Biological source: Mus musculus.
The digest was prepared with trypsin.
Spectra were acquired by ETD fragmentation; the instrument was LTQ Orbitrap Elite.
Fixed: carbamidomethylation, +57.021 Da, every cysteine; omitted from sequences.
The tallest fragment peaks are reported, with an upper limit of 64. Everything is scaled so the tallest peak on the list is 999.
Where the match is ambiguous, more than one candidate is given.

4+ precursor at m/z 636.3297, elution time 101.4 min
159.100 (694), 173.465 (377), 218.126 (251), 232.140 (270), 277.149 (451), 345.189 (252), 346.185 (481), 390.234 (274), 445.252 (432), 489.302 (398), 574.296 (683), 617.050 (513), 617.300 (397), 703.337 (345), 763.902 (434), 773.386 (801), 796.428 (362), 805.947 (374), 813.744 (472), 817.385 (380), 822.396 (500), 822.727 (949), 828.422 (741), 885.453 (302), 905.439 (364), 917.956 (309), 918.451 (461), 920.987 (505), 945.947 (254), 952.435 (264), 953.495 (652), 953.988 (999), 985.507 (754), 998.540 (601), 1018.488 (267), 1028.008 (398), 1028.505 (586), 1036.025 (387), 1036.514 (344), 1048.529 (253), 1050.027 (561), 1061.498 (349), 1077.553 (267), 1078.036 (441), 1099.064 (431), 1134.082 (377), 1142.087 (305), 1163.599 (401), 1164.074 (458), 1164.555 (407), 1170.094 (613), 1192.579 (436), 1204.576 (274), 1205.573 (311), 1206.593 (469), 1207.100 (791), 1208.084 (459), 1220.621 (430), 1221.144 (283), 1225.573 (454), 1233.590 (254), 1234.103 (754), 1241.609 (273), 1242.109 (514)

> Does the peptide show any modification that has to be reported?
None to report.

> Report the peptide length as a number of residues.
A total of 23 residues.

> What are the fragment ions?
905.439 [y7], 218.126 [z2], 346.185 [z3], 445.252 [z4], 574.296 [z5], 703.337 [z6], 773.386 [z14(2+)], 1028.008 [z18(2+)], 1077.553 [z19(2+)], 1134.082 [z20(2+)], 813.744 [z22(3+)], 277.149 [c3], 390.234 [c4], 489.302 [c5], 885.453 [c8], 998.540 [c9], 763.902 [c15(2+)], 920.987 [c17(2+)], 985.507 [c18(2+)], 1050.027 [c19(2+)], 1163.599 [c21(2+)], 1207.100 [c22(2+)], 1192.579 [z10+H], 1028.505 [z18(2+) isotope]

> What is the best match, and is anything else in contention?
STAIVHMQLIPGSSSKWEEVQSK
Estimated confidence: firm
Other candidates: none found

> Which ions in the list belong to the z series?
z2, z3, z4, z5, z6, z14, z18, z19, z20 and z22.